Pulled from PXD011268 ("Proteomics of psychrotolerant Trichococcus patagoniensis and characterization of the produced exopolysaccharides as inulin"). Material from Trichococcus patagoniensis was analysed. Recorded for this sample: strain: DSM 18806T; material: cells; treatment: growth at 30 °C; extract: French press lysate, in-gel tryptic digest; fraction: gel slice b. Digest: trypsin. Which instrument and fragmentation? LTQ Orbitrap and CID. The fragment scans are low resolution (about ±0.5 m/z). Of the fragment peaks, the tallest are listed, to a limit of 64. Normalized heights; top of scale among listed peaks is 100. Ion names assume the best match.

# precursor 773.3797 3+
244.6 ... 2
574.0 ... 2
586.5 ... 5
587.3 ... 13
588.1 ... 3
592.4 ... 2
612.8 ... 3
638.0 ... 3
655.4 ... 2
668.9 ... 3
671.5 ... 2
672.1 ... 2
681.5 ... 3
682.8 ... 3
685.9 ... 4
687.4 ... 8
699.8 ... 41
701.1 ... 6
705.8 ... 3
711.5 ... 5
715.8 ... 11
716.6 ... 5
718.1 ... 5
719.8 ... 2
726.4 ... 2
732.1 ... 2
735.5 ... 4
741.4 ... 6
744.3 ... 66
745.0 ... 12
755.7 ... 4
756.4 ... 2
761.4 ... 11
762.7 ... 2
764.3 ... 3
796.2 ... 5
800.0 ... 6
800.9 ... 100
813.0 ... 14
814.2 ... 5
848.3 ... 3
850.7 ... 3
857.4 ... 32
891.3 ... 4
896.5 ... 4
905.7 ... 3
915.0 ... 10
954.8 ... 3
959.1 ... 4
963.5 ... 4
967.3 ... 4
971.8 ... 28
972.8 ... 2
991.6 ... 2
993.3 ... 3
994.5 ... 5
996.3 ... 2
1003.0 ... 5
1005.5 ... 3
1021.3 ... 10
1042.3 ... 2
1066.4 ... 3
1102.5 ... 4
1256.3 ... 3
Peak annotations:
- 715.8: y12++
- 744.3: y13++
- 800.9: y14++
- 857.4: y15++
- 915.0: y16++
- 971.8: y17++
- 1021.3: y18++
- 587.3: b5-H2O
- 687.4: y5 or y11++
- 588.1: b5-H2O isotope
Top candidate: EFVNDILGGNDDITKFEYTK
P(correct): 90%
Elemental formula: C104H156N24O36; Error: +2.5 ppm; Matched intensity: 53%; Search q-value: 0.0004; Protein's organism: Trichococcus patagoniensis; Neutral mass: 2317.117 Da